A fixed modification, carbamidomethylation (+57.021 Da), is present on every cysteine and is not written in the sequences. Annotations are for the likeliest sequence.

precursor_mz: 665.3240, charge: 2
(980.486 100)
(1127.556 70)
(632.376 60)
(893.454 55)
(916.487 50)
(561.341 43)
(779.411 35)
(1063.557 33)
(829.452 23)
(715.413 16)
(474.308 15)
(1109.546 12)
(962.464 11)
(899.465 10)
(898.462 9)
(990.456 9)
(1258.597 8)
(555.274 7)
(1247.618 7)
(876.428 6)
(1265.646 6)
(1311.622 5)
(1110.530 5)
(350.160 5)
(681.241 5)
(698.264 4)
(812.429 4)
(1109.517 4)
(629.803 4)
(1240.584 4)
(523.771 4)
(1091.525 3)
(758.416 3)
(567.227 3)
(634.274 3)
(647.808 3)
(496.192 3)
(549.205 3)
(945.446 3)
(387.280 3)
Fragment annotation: 474.31 y4 | 561.34 y5 +S | 632.38 y6 +A | 779.41 y7 +M(ox) | 893.45 y8 +N | 980.49 y9 +S | 1127.56 y10 +F | 1258.60 y11 +M | 629.80 y11++ | 698.26 b6 | 715.41 y7-CH4SO | 829.45 y8-CH4SO | 876.43 y8-NH3 | 916.49 y9-CH4SO | 1063.56 y10-CH4SO | 1109.55 y10-H2O | 1110.53 y10-NH3 | 555.27 y10-H2O++ | 1240.58 y11-H2O | 681.24 b6-NH3 | 1091.53 b11-CH4SO | 496.19 int. FSNM(ox)
ID: AMFSNM(ox)ASSLVR (0.99)
Modifications: oxidation on M6 | Chemical formula: C55H92N16O18S2 | Cleavages seen: 8 of 11 | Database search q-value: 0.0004

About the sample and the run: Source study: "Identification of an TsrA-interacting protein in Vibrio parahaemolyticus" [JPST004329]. The study asks how the small protein TsrA represses the type III secretion system 2 regulator VtrB in Vibrio parahaemolyticus. His-tagged TsrA on Ni-NTA beads was incubated with bacterial lysate, and a co-purifying band of about 17 kDa was cut from an SDS-PAGE gel and identified by LC-MS/MS. Experimental condition: organism: Vibrio parahaemolyticus; strain: RIMD2210633. Proteins were proteolysed with trypsin.